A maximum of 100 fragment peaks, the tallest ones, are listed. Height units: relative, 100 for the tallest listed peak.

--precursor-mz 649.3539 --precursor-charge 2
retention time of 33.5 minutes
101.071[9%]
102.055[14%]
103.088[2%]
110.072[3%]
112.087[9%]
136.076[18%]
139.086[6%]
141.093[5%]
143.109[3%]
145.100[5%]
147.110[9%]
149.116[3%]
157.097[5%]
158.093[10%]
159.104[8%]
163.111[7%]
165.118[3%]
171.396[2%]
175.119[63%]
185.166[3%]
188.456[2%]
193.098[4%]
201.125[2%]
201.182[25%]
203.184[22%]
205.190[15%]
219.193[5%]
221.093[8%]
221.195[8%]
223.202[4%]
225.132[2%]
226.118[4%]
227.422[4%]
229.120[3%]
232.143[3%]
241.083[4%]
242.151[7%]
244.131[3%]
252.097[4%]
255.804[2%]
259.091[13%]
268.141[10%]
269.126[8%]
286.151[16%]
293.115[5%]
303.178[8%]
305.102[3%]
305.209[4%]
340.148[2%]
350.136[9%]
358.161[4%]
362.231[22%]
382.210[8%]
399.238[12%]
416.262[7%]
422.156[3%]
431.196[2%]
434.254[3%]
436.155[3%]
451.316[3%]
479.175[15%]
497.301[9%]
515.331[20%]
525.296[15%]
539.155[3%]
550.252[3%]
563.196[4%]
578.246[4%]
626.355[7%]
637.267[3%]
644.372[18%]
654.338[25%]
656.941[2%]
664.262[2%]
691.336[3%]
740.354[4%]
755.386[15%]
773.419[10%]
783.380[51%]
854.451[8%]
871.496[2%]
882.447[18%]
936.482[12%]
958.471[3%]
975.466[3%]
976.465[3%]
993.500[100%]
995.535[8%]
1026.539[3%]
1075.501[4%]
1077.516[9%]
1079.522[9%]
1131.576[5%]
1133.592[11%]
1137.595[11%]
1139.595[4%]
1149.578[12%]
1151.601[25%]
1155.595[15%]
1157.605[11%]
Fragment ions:
m/z 175.119: y1
m/z 303.178: y2
m/z 416.262: y3
m/z 515.331: y4
m/z 644.372: y5
m/z 773.419: y6
m/z 936.482: y7
m/z 362.231: b1
m/z 525.296: b2
m/z 654.338: b3
m/z 783.380: b4
m/z 882.447: b5
m/z 995.535: b6
m/z 158.093: y1-NH3
m/z 286.151: y2-NH3
m/z 399.238: y3-NH3
m/z 497.301: a2
m/z 626.355: a3
m/z 755.386: a4
m/z 854.451: a5
m/z 340.148: EEV-H2O internal
m/z 358.161: EEV internal
m/z 422.156: YEE internal
m/z 101.071: immonium Q
m/z 102.055: immonium E
m/z 112.087: immonium R-NH3
m/z 136.076: immonium Y
Leading candidate: (+304.21)-GYEEVLQR
ID confidence: very strong
Formula: C50[13C]7H92N15[15N]O18

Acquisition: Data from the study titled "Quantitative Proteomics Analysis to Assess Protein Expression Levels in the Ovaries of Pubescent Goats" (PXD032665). The biological material was derived from Capra hircus. Experimental condition: strain: Anhui white goat; material: ovary; itraq mix: prepubertal and pubertal ovaries. enzyme=trypsin. Measurements were performed with Q Exactive HF as the instrument.